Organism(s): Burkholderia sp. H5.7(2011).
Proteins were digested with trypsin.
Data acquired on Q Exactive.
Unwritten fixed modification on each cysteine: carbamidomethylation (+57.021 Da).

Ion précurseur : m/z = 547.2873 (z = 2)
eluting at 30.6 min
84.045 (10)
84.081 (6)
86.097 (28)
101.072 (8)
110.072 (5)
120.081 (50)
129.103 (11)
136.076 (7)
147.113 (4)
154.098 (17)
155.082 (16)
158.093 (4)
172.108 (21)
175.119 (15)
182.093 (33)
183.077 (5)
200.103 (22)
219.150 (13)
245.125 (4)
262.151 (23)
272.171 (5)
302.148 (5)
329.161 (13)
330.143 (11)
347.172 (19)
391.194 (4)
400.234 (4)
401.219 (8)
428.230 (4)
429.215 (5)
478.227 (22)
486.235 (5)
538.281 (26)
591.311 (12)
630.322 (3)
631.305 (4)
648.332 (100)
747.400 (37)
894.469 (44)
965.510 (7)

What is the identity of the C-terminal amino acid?
It is arginine (R).

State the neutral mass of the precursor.
1092.560 Da, where the mass equals 2 times (m/z − 1.00728).

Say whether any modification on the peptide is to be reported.
Nope.

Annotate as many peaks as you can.
- y1, 175.119
- y2, 262.151
- y3, 391.194
- y4, 478.227
- y5, 591.311
- y6, 648.332
- y7, 747.400
- y8, 894.469
- y9, 965.510
- b2, 200.103
- b3, 347.172
- y1-NH3, 158.093
- y2-NH3, 245.125
- y6-H2O, 630.322
- y6-NH3, 631.305
- b2-H2O, 182.093
- b2-NH3, 183.077
- b3-H2O, 329.161
- b3-NH3, 330.143
- b4-H2O, 428.230
- b4-NH3, 429.215
- b5-NH3, 486.235
- a1, 101.072
- a2, 172.108
- parent-H2O++, 538.281
- imm. E-H2O, 84.045
- imm. L/I, 86.097
- imm. F, 120.081

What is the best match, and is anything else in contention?
#1 QAFVGLSESR: 0.99

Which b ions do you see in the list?
b2 and b3.